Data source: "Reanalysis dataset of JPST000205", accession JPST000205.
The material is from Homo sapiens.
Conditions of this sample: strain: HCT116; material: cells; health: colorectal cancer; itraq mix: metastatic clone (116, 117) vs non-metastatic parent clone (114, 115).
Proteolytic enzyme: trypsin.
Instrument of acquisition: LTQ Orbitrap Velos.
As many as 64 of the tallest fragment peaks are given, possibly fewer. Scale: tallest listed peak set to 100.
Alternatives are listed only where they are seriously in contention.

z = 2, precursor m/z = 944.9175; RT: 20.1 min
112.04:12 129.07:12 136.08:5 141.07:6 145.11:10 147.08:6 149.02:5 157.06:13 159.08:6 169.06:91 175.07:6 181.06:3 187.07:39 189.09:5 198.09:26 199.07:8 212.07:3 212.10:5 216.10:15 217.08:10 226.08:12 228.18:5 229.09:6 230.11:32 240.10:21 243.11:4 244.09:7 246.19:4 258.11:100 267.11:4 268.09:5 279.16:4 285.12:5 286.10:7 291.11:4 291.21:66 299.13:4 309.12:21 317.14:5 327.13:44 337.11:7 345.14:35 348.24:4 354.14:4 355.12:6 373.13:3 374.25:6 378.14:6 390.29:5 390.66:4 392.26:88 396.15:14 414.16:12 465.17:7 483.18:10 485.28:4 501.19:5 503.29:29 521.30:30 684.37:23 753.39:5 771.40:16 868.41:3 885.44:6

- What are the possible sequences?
  - (ac)-SGASSSEQNNNSYETK(itraq4), very strong

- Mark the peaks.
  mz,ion
291.21,y1
392.26,y2
521.30,y3
684.37,y4
771.40,y5
885.44,y6
187.07,b2
258.11,b3
345.14,b4
374.25,y2-H2O
503.29,y3-H2O
753.39,y5-H2O
868.41,y6-NH3
169.06,b2-H2O
240.10,b3-H2O
327.13,b4-H2O
414.16,b5-H2O
501.19,b6-H2O
159.08,a2
230.11,a3
317.14,a4
129.07,GA internal
147.08,SS-CO internal
157.06,SS-H2O internal
175.07,SS internal
189.09,SE-CO internal
198.09,GAS-H2O internal
199.07,SE-H2O internal
216.10,GAS internal
217.08,SE internal
229.09,NN internal
243.11,QN internal
136.08,immonium Y
145.11,intact tag